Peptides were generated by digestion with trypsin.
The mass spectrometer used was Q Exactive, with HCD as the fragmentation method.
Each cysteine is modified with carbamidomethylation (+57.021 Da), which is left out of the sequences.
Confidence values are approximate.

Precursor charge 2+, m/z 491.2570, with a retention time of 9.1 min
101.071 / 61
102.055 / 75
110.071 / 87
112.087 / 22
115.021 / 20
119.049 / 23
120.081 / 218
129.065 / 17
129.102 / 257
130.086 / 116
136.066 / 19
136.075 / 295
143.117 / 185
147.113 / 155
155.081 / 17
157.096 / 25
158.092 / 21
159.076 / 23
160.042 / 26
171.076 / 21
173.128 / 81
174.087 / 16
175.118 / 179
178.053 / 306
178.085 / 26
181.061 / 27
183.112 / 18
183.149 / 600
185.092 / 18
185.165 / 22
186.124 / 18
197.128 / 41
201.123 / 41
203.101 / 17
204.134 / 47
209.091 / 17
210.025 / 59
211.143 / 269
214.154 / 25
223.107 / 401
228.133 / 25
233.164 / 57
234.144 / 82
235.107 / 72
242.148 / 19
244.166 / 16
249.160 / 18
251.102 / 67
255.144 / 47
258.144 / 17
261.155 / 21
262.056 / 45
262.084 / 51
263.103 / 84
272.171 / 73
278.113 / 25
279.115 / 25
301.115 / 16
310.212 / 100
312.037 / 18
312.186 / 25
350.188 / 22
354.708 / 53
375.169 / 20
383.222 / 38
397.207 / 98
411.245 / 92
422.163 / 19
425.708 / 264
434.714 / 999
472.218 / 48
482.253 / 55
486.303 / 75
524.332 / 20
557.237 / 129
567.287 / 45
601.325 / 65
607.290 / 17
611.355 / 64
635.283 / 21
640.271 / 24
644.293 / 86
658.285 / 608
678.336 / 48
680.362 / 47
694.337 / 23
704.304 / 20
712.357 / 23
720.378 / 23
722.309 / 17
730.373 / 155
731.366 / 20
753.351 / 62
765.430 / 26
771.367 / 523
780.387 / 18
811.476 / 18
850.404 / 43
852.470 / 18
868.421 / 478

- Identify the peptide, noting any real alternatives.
  IPLTCYSK
Probability: 99%

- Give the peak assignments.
  y1 +K = 147.11 | y2 +S = 234.14 | y3 +Y = 397.21 | y4 +C = 557.24 | y5 +T = 658.29 | y6 +L = 771.37 | y7 +P = 868.42 | y7++ = 434.71 | b2 +IP = 211.14 | y1-H2O = 129.10 | y1-NH3 = 130.09 | y5-H2O = 640.27 | y6-H2O = 753.35 | y7-H2O = 850.40 | y7-H2O++ = 425.71 | a2 = 183.15 | precursor-H2O++ = 482.25 | int(YS-CO) = 223.11 | int(YS) = 251.10 | int(TC) = 262.08 | int(LTC) = 375.17 | int(PLTC) = 472.22 | int(PLTCY) = 635.28 | Y immonium = 136.08

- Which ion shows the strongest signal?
  The annotation at m/z 434.714 is y7++, which stands for the last 7 residues (PLTCYSK), charge 2+.

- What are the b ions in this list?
  b2.

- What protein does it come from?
  Sacsin/Nov domain-containing protein (DDB_G0268850, Q55EK5, Dictyostelium discoideum), residues 525 to 532; the same sequence is also encoded elsewhere (other genes: 1).

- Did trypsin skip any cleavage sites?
  Zero.